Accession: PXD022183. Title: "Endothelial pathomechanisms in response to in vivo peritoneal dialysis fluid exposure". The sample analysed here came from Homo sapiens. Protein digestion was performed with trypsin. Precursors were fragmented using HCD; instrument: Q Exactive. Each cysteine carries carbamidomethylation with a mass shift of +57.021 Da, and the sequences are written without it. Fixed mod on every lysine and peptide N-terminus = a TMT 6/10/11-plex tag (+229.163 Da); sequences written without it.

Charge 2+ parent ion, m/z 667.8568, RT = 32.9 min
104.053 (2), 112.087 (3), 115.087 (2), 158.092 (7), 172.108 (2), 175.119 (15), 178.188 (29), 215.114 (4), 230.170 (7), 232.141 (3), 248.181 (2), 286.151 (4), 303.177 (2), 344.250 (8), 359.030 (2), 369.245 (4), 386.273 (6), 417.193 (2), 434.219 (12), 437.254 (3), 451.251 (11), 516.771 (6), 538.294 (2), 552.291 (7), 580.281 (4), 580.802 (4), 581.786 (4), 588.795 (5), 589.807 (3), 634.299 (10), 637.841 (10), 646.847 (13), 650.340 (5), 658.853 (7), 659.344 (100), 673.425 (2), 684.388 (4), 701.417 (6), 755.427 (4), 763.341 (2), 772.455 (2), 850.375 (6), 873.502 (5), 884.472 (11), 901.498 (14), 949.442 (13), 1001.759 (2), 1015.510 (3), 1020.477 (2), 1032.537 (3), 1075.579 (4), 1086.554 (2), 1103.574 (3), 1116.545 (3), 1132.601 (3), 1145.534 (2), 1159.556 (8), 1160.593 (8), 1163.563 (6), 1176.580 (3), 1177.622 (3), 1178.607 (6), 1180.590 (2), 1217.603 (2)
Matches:
1. RVSEAEMAGR 0.99
Chemical formula: C51[13C]4H96N17[15N]O18S
Precursor mass error: +1.1 ppm
Share of listed intensity explained: 69%
Bond coverage: 9 of 9
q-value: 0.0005
From protein: Fibulin-2 (FBLN2, P98095)
Taxon: Homo sapiens
Precursor neutral mass: 1333.699 Da
Stretches of unproven order: none
Labelled peaks: p-NH3++ 659.344, y1 175.119, b6 901.498, y9 949.442, y4 434.219, b6++ 451.251, b6-NH3 884.472, y6 634.299, b9 1160.593, b8++ 552.291, tag ion 230.170, y1-NH3 158.092, p-H2O++ 658.853, b7++ 516.771, y8 850.375, b1 386.273, b4 701.417, a6 873.502, b5-NH3 755.427, a8 1075.579, b9++ 580.802, y3-NH3 286.151, y2-NH3 215.114, b4-NH3 684.388, b7 1032.537, b7-NH3 1015.510, b8 1103.574, a9 1132.601, immonium R-NH3 112.087, y2 232.141, a4 673.425, y3 303.177, b8-NH3 1086.554, y4-NH3 417.193, y7 763.341, immonium M 104.053, b5 772.455